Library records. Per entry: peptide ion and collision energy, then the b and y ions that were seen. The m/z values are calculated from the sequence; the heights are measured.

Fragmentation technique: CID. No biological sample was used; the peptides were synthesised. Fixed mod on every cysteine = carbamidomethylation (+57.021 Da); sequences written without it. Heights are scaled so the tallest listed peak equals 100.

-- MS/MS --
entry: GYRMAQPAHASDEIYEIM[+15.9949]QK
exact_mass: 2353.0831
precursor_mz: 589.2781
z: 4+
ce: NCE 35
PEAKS
  189.100 = 1 b3++
  268.149 = 1 y4++
  275.171 = 1 y2
  290.139 = 1 b5++
  332.670 = 2 y5++
  338.164 = 1 b9+++
  354.168 = 1 b6++
  377.193 = 1 b3
  414.202 = 24 y6++
  422.207 = 9 y3
  429.196 = 1 b12+++
  438.213 = 1 b8++
  470.744 = 2 y7++
  472.210 = 2 b13+++
  508.234 = 1 b4
  517.577 = 1 y13+++
  535.265 = 18 y8++
  535.291 = 18 y4
  542.261 = 1 b10++
  549.928 = 1 y14+++
  564.260 = 8 b15+++
  592.614 = 1 y15+++
  592.779 = 1 y9++
  607.274 = 8 b16+++
  616.293 = 1 y16+++
  636.295 = 1 y10++
  643.291 = 1 b12++
  659.973 = 1 y17+++
  664.333 = 21 y5
  707.812 = 57 b13++
  712.007 = 1 y18+++
  764.354 = 100 b14++
  775.861 = 1 y13++
  804.382 = 1 b7
  824.388 = 1 y14++
  827.397 = 18 y6
  845.886 = 15 b15++
  875.419 = 1 b8
  888.417 = 1 y15++
  910.407 = 13 b16++
  923.936 = 1 y16++
  966.949 = 1 b17++
  989.456 = 1 y17++
  1012.478 = 1 b9
  1067.506 = 1 y18++
  1069.523 = 1 y8
  1083.515 = 1 b10
  1170.547 = 1 b11
  1285.574 = 1 b12
  1342.620 = 1 y11

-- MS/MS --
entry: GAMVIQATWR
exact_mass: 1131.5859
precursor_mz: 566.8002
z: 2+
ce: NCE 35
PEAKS
  175.119 = 5 y1
  260.106 = 20 b3
  331.174 = 16 y5++
  359.175 = 44 b4
  361.198 = 53 y2
  387.716 = 2 y6++
  437.251 = 5 y7++
  462.246 = 34 y3
  472.259 = 45 b5
  502.771 = 30 y8++
  533.283 = 41 y4
  538.289 = 21 y9++
  600.317 = 23 b6
  661.342 = 68 y5
  671.354 = 29 b7
  772.402 = 42 b8
  774.426 = 100 y6
  873.494 = 27 y7
  958.482 = 9 b9
  1004.535 = 3 y8

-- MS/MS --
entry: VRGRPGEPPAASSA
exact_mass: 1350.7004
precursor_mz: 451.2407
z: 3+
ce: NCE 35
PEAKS
  157.103 = 5 b3++
  177.087 = 18 y2
  235.153 = 1 b4++
  256.177 = 2 b2
  264.119 = 10 y3
  312.190 = 2 b6++
  313.198 = 4 b3
  335.156 = 10 y4
  376.712 = 3 b7++
  469.299 = 4 b4
  473.764 = 1 b9++
  503.246 = 2 y6
  509.283 = 32 b10++
  520.262 = 1 y11++
  544.802 = 84 b11++
  588.318 = 96 b12++
  600.299 = 1 y7
  631.834 = 100 b13++
  729.341 = 2 y8
  752.416 = 1 b7
  786.363 = 1 y9
  849.469 = 1 b8
  1017.559 = 1 b10

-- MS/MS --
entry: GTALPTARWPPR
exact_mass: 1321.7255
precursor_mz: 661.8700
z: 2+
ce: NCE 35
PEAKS
  230.114 = 35 b3
  272.172 = 41 y2
  343.198 = 32 b4
  369.224 = 76 y3
  440.250 = 19 b5
  442.248 = 6 y7++
  490.775 = 79 y8++
  526.288 = 13 b10++
  541.298 = 42 b6
  547.317 = 64 y9++
  555.304 = 76 y4
  574.814 = 45 b11++
  612.335 = 50 b7
  633.359 = 100 y11++
  711.405 = 15 y5
  768.436 = 42 b8
  782.442 = 22 y6
  883.490 = 21 y7
  954.516 = 78 b9
  980.542 = 84 y8
  1051.568 = 16 b10
  1093.626 = 4 y9
  1148.621 = 42 b11
  1164.664 = 10 y10

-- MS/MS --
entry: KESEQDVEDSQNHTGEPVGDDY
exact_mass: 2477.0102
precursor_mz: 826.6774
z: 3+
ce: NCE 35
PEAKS
  258.145 = 1 b2
  297.108 = 3 y2
  345.177 = 1 b3
  359.156 = 1 b6++
  412.135 = 1 y3
  469.157 = 6 y4
  474.219 = 1 b4
  530.725 = 1 b9++
  545.228 = 1 y10++
  568.225 = 1 y5
  574.241 = 1 b10++
  602.249 = 2 y11++
  602.278 = 2 b5
  638.270 = 4 b11++
  665.278 = 36 y6
  666.279 = 14 y12++
  695.292 = 2 b12++
  709.795 = 4 y13++
  717.305 = 6 b6
  767.308 = 4 y14++
  794.320 = 10 y7
  814.345 = 3 b14++
  816.373 = 2 b7
  831.829 = 1 y15++
  842.856 = 4 b15++
  851.342 = 1 y8
  881.364 = 1 y16++
  907.377 = 100 b16++
  938.877 = 1 y17++
  945.416 = 2 b8
  952.389 = 1 y9
  955.904 = 2 b17++
  1002.906 = 1 y18++
  1005.438 = 62 b18++
  1033.948 = 3 b19++
  1060.443 = 2 b9
  1067.428 = 1 y19++
  1089.448 = 1 y10
  1091.462 = 21 b20++
  1110.944 = 1 y20++
  1147.475 = 1 b10
  1148.975 = 31 b21++
  1175.465 = 2 y21++
  1203.491 = 2 y11
  1275.534 = 1 b11
  1331.550 = 1 y12
  1389.576 = 1 b12
  1418.582 = 1 y13
  1526.635 = 1 b13
  1533.609 = 1 y14
  1910.800 = 1 b17

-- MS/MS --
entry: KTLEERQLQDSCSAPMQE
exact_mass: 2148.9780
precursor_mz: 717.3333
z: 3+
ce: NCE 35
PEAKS
  230.150 = 1 b2
  276.119 = 3 y2
  301.163 = 1 b5++
  343.234 = 1 b3
  379.214 = 1 b6++
  407.159 = 1 y3
  443.243 = 1 b7++
  472.277 = 1 b4
  499.785 = 1 b8++
  504.212 = 22 y4
  563.814 = 3 b9++
  575.249 = 2 y5
  601.319 = 1 b5
  621.328 = 2 b10++
  662.281 = 3 y6
  744.859 = 2 b12++
  757.420 = 1 b6
  775.340 = 1 y13++
  788.375 = 4 b13++
  822.312 = 1 y7
  823.894 = 100 b14++
  839.862 = 1 y14++
  872.420 = 3 b15++
  904.383 = 1 y15++
  909.344 = 1 y8
  937.940 = 29 b16++
  998.563 = 1 b8
  1001.970 = 32 b17++
  1011.449 = 1 y17++
  1024.371 = 1 y9
  1126.621 = 1 b9
  1152.430 = 1 y10
  1241.648 = 1 b10
  1265.514 = 1 y11
  1393.572 = 1 y12
  1646.780 = 1 b14

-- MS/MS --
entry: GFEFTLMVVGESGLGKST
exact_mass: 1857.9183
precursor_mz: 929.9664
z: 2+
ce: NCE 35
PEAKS
  334.140 = 2 b3
  335.193 = 2 y3
  392.214 = 4 y4
  418.211 = 1 y9++
  467.746 = 2 y10++
  481.208 = 3 b4
  505.298 = 3 y5
  517.280 = 3 y11++
  562.320 = 8 y6
  582.256 = 5 b5
  639.342 = 6 y13++
  649.352 = 9 y7
  695.340 = 8 b6
  763.400 = 10 y15++
  778.394 = 12 y8
  826.380 = 22 b7
  835.416 = 39 y9
  870.437 = 30 b17++
  901.456 = 100 y17++
  925.449 = 1 b8
  934.484 = 1 y10
  1024.517 = 23 b9
  1033.552 = 12 y11
  1081.539 = 7 b10
  1164.593 = 12 y12
  1210.581 = 12 b11
  1277.677 = 3 y13
  1297.613 = 8 b12
  1354.635 = 2 b13
  1378.725 = 4 y14
  1467.719 = 8 b14
  1524.740 = 5 b15
  1525.793 = 3 y15
  1652.835 = 7 b16
  1654.836 = 1 y16

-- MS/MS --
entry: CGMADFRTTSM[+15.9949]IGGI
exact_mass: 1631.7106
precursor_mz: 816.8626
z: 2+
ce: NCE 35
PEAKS
  246.145 = 2 y3
  349.100 = 16 b3
  359.229 = 14 y4
  420.137 = 5 b4
  470.194 = 4 b8++
  476.250 = 1 y9++
  506.264 = 8 y5
  535.164 = 19 b5
  593.296 = 14 y6
  607.298 = 5 y11++
  637.752 = 70 b11++
  642.816 = 3 y12++
  682.232 = 9 b6
  694.294 = 100 b12++
  694.344 = 100 y7
  708.336 = 15 y13++
  722.805 = 61 b13++
  751.315 = 81 b14++
  795.392 = 28 y8
  838.333 = 15 b7
  939.381 = 8 b8
  951.493 = 11 y9
  1040.429 = 22 b9
  1098.561 = 24 y10
  1127.461 = 12 b10
  1213.588 = 13 y11
  1274.496 = 30 b11
  1284.625 = 12 y12
  1387.580 = 5 b12
  1415.666 = 2 y13
  1444.602 = 1 b13
  1501.623 = 1 b14

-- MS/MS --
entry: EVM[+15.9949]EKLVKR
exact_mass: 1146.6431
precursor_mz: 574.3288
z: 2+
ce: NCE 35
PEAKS
  175.119 = 42 y1
  229.118 = 6 b2
  258.187 = 3 y4++
  303.214 = 29 y2
  322.234 = 6 y5++
  376.154 = 10 b3
  386.756 = 3 y6++
  402.282 = 45 y3
  423.225 = 7 b7++
  460.273 = 100 y7++
  487.273 = 24 b8++
  505.196 = 10 b4
  509.808 = 84 y8++
  515.366 = 69 y4
  633.291 = 5 b5
  643.461 = 43 y5
  746.375 = 11 b6
  772.504 = 32 y6
  845.444 = 23 b7
  919.539 = 16 y7
  973.539 = 26 b8

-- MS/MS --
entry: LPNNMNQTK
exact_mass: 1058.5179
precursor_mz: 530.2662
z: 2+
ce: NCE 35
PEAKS
  211.144 = 8 b2
  248.160 = 3 y2
  311.155 = 5 y5++
  368.176 = 1 y6++
  376.219 = 3 y3
  425.198 = 8 y7++
  439.230 = 9 b4
  473.724 = 100 y8++
  570.270 = 10 b5
  621.302 = 5 y5
  684.313 = 11 b6
  735.345 = 7 y6
  812.372 = 3 b7
  849.388 = 16 y7
  913.420 = 10 b8
  946.441 = 5 y8